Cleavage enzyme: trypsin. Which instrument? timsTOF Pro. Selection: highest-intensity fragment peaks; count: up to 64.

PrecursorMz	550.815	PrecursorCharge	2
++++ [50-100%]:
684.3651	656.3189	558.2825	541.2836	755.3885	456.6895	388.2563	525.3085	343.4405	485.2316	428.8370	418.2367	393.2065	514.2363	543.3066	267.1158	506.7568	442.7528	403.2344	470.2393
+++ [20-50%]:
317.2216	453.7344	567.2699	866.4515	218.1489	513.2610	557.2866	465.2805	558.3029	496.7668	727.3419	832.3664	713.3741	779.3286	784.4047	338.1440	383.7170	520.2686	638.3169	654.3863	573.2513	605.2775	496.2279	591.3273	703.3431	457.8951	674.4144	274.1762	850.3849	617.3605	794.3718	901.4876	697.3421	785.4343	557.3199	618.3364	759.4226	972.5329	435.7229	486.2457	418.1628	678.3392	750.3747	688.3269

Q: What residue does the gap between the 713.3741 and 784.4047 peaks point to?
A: The step is 71.0306; alanine (A) has residue mass 71.0371 and matches it.

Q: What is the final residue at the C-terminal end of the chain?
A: Residue: lysine (K).

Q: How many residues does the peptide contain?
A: 10 residues long.

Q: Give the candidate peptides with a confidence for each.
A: KATFQHAVAK - very strong, 99%

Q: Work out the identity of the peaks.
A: 218.15 = y2; 317.22 = y3; 388.26 = y4; 525.31 = y5; 558.30 = b5-H2O; 713.37 = b6; 784.40 = b7; 866.45 = b8-NH3; 901.49 = y8; 972.53 = y9